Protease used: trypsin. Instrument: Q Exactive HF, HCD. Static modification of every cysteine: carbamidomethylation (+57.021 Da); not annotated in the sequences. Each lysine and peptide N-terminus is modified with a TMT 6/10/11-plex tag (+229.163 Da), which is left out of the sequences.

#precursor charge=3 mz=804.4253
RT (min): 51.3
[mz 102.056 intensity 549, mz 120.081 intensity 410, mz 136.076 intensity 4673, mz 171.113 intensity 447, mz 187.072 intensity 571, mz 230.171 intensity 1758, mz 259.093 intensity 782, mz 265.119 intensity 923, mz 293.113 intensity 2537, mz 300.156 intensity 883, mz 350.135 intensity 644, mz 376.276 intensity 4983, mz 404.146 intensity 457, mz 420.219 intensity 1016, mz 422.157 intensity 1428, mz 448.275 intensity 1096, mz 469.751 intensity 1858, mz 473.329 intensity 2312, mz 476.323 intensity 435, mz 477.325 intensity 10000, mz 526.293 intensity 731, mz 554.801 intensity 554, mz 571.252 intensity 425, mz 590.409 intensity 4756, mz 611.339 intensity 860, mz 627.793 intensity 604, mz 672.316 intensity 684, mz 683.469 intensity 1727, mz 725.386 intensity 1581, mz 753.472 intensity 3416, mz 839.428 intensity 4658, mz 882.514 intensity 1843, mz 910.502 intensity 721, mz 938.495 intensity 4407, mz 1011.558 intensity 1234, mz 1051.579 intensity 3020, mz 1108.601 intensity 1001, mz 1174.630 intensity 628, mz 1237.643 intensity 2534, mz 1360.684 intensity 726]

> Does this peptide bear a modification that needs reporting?
None to report.

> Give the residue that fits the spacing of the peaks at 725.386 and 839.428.
gap=114.042; residue=asparagine (N); residue mass=114.043

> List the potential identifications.
AFYNNVLGEYEEYITK
Probability: 99%

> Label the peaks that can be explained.
102.056 immonium E, 120.081 immonium F, 136.076 immonium Y, 171.113 int(LG), 187.072 int(GE), 230.171 cleaved tag, 259.093 int(EE), 265.119 int(EY-28), 293.113 int(EY), 300.156 int(LGE), 350.135 int(GEY), 376.276 y1, 404.146 int(EYE-18), 422.157 int(EYE), 448.275 b2, 477.325 y2, 590.409 y3, 611.339 b3, 725.386 b4, 753.472 y4, 839.428 b5, 882.514 y5, 910.502 a6, 938.495 b6, 1011.558 y6, 1051.579 b7, 1108.601 b8, 1174.630 y7, 1237.643 b9, 1360.684 y9

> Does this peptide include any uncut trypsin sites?
No missed sites.

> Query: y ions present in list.
y1, y2, y3, y4, y5, y6, y7 and y9.

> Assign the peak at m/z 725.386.
The annotation at m/z 725.386 is b4, which stands for the first 4 residues (AFYN), charge 1+.